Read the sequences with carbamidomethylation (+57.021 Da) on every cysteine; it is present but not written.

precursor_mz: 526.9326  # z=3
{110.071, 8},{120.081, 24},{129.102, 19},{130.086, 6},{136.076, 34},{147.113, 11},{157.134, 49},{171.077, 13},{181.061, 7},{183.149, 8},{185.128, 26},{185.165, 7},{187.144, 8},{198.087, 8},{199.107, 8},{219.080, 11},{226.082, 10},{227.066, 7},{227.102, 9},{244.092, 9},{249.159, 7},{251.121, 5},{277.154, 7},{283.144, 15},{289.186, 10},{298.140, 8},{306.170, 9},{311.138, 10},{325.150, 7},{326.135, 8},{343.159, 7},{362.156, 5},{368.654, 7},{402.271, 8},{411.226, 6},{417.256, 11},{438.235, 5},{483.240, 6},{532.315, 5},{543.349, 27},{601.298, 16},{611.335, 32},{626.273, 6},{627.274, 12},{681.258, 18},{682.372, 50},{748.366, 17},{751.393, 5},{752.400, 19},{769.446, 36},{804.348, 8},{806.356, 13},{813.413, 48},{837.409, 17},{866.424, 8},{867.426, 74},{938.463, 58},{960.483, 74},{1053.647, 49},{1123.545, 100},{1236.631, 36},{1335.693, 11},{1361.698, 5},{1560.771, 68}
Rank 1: QDVIYFMAGHNRK
How sure: very high
Theoretical neutral mass: 1577.7773 Da
Matched intensity: 48%
Backbone bonds with an ion: 9 of 12
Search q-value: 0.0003
Organism: Nematostella vectensis
Observed mass: 1577.776 Da
Order not fixed by the main ion series: Q1-D2, G9-H10, N11-R12
Labelled peaks: 110.07 [H immonium], 120.08 [F immonium], 129.10 [y1-H2O], 130.09 [y1-NH3], 136.08 [Y immonium], 147.11 [y1], 226.08 [b2-H2O], 227.07 [b2-NH3], 244.09 [b2], 249.16 [internal-IY-CO], 277.15 [internal-IY], 283.14 [internal-YF-CO], 306.17 [y5++], 311.14 [internal-YF], 325.15 [b3-H2O], 326.14 [b3-NH3], 343.16 [b3], 417.26 [y3], 438.24 [b4-H2O], 601.30 [b5-H2O], 611.34 [y5], 682.37 [y6], 748.37 [b6-H2O], 813.41 [y7], 960.48 [y8], 1123.55 [y9], 1236.63 [y10], 1335.69 [y11]

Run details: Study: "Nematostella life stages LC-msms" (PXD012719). Taxonomy: Nematostella vectensis. Cleaved with trypsin. Mass spectrometer: Q Exactive. The software merged each recognised isotope cluster into one peak at charge 1.